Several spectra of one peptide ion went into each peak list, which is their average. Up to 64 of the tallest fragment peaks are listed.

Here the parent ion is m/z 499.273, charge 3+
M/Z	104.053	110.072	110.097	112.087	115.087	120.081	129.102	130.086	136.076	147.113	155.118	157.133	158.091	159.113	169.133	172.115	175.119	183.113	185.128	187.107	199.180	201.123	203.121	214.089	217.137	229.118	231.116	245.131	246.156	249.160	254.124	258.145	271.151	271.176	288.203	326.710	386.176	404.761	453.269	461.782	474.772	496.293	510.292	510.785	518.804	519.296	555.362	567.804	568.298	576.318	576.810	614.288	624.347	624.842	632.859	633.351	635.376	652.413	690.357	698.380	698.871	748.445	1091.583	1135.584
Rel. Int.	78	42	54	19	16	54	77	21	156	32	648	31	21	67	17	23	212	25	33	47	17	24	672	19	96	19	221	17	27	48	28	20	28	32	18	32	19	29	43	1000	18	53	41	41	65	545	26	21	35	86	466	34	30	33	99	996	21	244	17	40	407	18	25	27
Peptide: VMIDN(deam)NRPPAVLR - 95%
PTMs: deamidation on N5 | Calculated monoisotopic mass: 1494.7977 Da | Protein match: Fructose-bisphosphate aldolase class 1 (fbaB, P0A991) | Position in protein: 39-51 | Organism: Escherichia coli | Order not shown by the fragments: P9-V11
Peak identities: 175.119 y1+; 288.203 y2+; 555.362 y5+; 652.413 y6+; 326.710 y6++; 404.761 y7++; 461.782 y8++; 519.296 y9++; 576.810 y10++; 633.351 y11++; 698.871 y12++; 231.116 b2+; 158.091 y1-NH3+; 271.176 y2-NH3+; 453.269 y8-NH3++; 510.785 y9-NH3++; 1135.584 y10-NH3+; 567.804 y10-H2O++; 568.298 y10-NH3++; 624.347 y11-H2O++; 624.842 y11-NH3++; 690.357 y12-NH3++; 203.121 a2+; 201.123 internal-ID-CO; 217.137 internal-MI-CO; 229.118 internal-ID; 245.131 internal-MI; 271.151 internal-NR; 386.176 internal-N(deam)NR; 104.053 imm. M; 112.087 imm. R-NH3

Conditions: Sample origin: Escherichia coli. The spectra were recorded with HCD fragmentation.